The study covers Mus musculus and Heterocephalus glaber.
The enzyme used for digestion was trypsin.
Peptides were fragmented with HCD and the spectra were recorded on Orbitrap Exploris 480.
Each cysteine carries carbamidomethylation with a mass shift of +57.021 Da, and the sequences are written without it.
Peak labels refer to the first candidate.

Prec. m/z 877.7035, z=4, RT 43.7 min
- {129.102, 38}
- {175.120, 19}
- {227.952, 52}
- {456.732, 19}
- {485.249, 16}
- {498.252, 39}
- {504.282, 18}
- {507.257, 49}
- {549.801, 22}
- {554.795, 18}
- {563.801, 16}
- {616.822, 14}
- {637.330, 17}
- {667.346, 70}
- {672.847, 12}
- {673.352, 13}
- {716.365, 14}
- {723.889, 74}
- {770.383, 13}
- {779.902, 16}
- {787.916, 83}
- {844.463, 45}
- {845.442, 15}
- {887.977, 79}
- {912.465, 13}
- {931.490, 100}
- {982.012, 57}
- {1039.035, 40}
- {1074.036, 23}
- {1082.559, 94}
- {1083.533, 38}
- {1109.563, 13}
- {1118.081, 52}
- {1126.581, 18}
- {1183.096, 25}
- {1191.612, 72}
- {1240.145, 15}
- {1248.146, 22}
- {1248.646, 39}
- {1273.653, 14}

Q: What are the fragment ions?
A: 175.12 -> y_1 | 456.73 -> b_8^2+ | 498.25 -> b_9-H2O^2+ | 504.28 -> b_4 | 507.26 -> b_9^2+ | 554.80 -> b_10-H2O^2+ | 563.80 -> b_10^2+ | 616.82 -> y_11^2+ | 637.33 -> b_11^2+ | 667.35 -> y_12^2+ | 672.85 -> b_12^2+ | 673.35 -> b_12^2+ M+1 | 716.37 -> b_13^2+ | 723.89 -> y_13^2+ | 787.92 -> y_14^2+ | 844.46 -> y_15^2+ | 887.98 -> y_16^2+ | 912.47 -> b_8 | 931.49 -> y_17^2+ | 982.01 -> y_18^2+ | 1039.04 -> y_19^2+ | 1074.04 -> y_20-NH3^2+ | 1082.56 -> y_20^2+ | 1109.56 -> b_10-NH3 | 1118.08 -> y_21^2+ | 1126.58 -> b_10 | 1183.10 -> y_22-NH3^2+ | 1191.61 -> y_22^2+ | 1248.15 -> y_23^2+ | 1248.65 -> y_23^2+ M+1 | 1273.65 -> b_11

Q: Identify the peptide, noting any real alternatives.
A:
#1 LDKFAAEHTIFASNTSSLQITSIANATTRQDR (very high)